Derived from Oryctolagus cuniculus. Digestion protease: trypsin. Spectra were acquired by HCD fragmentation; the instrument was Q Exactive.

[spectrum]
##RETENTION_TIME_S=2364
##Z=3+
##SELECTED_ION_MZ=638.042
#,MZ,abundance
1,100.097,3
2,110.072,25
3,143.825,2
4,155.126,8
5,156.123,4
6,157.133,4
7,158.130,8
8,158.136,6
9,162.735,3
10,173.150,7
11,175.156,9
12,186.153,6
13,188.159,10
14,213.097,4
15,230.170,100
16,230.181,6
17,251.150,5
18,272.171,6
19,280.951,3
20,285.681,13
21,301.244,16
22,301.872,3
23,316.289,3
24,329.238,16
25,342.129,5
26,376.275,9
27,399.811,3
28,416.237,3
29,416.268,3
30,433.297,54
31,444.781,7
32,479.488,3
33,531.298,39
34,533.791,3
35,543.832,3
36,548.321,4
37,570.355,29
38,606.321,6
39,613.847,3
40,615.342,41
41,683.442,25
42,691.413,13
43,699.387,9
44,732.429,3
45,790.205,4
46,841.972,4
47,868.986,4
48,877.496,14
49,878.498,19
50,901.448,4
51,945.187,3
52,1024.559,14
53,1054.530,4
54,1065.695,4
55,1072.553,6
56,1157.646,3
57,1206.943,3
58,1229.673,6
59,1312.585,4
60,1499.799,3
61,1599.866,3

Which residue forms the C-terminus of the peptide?
Lysine, written K.

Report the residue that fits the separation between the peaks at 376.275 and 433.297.
Observed 57.022, residue mass 57.021, matched to glycine (G).

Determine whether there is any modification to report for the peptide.
Yes. To report: a TMT 6/10/11-plex tag on the N-terminus, a TMT 6/10/11-plex tag on K4 and a TMT 6/10/11-plex tag on K11.

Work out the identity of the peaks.
376.28 (y1 +K(+229.16)), 433.30 (y2 +G), 570.36 (y3 +H), 285.68 (y3(2+)), 683.44 (y4 +I), 1024.56 (y7 +PED), 691.41 (y8(2+) +K(+229.16)), 329.24 (b1 +(+229.16)-V), 416.27 (b2 +S), 531.30 (b3 +D), 444.78 (b4(2+) +K(+229.16)), 1229.67 (b7 +PED), 615.34 (b7(2+)), 301.24 (a1), 251.15 (internal IH), 342.13 (internal PED), 699.39 (internal DK(+229.16)PE), 110.07 (Imm-H), 230.17 (cleaved tag)

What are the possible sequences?
(+229.16)-VSDK(+229.16)PEDIHGK(+229.16)
Probability: 0.99